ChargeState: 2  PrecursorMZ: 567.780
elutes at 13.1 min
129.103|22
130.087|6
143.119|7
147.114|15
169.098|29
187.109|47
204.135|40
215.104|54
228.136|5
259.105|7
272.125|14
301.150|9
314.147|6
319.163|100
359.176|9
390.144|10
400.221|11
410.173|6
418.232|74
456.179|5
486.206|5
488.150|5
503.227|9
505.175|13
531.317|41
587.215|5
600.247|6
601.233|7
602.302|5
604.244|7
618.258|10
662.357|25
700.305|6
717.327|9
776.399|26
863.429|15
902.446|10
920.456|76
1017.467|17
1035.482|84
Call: VDGSNMIVN[Deamidated]GK
Conf.: firm
Mods: deamidation on N9; Elemental formula: C46H79N13O18S; Monoisotopic mass: 1133.5387 Da; Share of listed intensity explained: 87%; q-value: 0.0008; Source protein: Glyceraldehyde-3-phosphate dehydrogenase (DEACI_2591, A0A8S0X5T8); Position in protein: 61-71; Taxon: Acididesulfobacillus acetoxydans; Measured neutral mass: 1133.545 Da; Order taken from the database: none
Assignments: y1 = 147.114; y2 = 204.135; y3 = 319.163; y4 = 418.232; y5 = 531.317; y6 = 662.357; y7 = 776.399; y8 = 863.429; y9 = 920.456; y10 = 1035.482; b2 = 215.104; b3 = 272.125; b6 = 604.244; b7 = 717.327; y1-H2O = 129.103; y1-NH3 = 130.087; y3-H2O = 301.150; y4-H2O = 400.221; y9-H2O = 902.446; y10-H2O = 1017.467; b5-NH3 = 456.179; b6-NH3 = 587.215; b7-NH3 = 700.305; a2 = 187.109; int. GSN = 259.105; int. NMI = 359.176; int. GSNM = 390.144

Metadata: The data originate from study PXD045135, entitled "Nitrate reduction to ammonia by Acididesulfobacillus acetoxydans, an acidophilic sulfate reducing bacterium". Sample source (organism): Acididesulfobacillus acetoxydans. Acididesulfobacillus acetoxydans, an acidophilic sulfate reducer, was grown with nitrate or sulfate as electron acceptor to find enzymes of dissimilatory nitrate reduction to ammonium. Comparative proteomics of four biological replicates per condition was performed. Sample conditions: strain: DSM 29876; material: cells; medium: anoxic basal medium with glycerol and yeast extract; time: mid-exponential phase; treatment: nitrate as electron acceptor (20 mM nitrate). Cleavage enzyme: trypsin. Instrument and fragmentation method: Orbitrap Exploris 480, HCD.